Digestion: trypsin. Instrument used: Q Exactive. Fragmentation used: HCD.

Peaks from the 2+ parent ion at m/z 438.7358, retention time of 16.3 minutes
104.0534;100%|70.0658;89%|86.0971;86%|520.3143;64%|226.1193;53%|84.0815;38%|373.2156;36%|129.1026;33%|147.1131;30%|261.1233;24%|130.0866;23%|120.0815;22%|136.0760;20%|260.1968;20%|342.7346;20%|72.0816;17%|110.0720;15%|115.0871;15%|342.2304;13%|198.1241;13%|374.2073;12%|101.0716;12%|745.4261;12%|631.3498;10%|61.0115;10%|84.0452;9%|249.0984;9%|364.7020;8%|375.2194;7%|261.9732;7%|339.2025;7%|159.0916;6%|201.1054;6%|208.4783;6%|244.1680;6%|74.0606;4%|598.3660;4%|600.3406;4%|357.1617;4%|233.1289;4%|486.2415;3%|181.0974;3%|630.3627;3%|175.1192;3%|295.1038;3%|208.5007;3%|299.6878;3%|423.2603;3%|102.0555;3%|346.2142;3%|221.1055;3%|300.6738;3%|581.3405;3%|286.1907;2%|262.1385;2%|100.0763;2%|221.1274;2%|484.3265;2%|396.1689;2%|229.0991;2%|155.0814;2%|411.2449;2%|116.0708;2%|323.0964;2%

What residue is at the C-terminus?
Lysine (K)

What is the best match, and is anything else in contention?
MPQPYIK
Assignment confidence: firm, 99%
Other candidates: -

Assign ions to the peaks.
147.1131 -> y1 | 260.1968 -> y2 | 423.2603 -> y3 | 520.3143 -> y4 | 745.4261 -> y6 | 373.2156 -> y6++ | 229.0991 -> b2 | 357.1617 -> b3 | 129.1026 -> y1-H2O | 130.0866 -> y1-NH3 | 631.3498 -> y5-NH3 | 364.7020 -> y6-NH3++ | 201.1054 -> a2 | 198.1241 -> internal PQ-CO | 226.1193 -> internal PQ | 233.1289 -> internal PY-CO | 261.1233 -> internal PY | 374.2073 -> internal PYI | 70.0658 -> imm(P) | 84.0452 -> imm(Q-NH3) | 84.0815 -> imm(K-NH3) | 86.0971 -> imm(L/I) | 101.0716 -> imm(Q) | 104.0534 -> imm(M) | 136.0760 -> imm(Y)